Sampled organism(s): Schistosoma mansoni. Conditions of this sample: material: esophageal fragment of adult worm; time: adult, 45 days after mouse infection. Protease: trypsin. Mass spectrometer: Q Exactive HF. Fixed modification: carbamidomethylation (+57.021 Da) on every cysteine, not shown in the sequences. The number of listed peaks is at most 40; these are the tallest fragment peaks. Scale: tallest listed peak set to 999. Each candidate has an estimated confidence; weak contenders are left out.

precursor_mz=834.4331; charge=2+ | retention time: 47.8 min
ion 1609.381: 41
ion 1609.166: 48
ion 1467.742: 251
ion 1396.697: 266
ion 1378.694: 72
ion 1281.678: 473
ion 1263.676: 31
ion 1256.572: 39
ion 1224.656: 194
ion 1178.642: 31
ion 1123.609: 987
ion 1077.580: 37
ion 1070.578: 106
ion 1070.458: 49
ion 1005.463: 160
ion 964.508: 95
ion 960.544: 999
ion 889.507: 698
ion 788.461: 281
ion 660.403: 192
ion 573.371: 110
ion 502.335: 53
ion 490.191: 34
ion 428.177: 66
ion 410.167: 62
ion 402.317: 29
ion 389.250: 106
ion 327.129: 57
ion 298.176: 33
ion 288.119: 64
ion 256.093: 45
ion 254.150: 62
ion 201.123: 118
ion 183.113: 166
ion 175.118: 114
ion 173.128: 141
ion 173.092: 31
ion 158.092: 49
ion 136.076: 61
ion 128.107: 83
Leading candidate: VTADGTYATQSALTLR
Confidence in the match: 99%
PTMs: none
Calculated mass: 1666.8526 Da
Cleavages seen: 13 of 15
Order not fixed by the main ion series: V1-T2, T14-L15
Matched peaks: 175.118: y1; 389.250: y3; 502.335: y4; 573.371: y5; 660.403: y6; 788.461: y7; 889.507: y8; 960.544: y9; 1123.609: y10; 1224.656: y11; 1281.678: y12; 1396.697: y13; 1467.742: y14; 201.123: b2; 158.092: y1-NH3; 1263.676: y12-H2O; 1378.694: y13-H2O; 183.113: b2-H2O; 254.150: b3-H2O; 173.128: a2; 173.092: internal TA; 288.119: internal TAD; 136.076: Imm-Y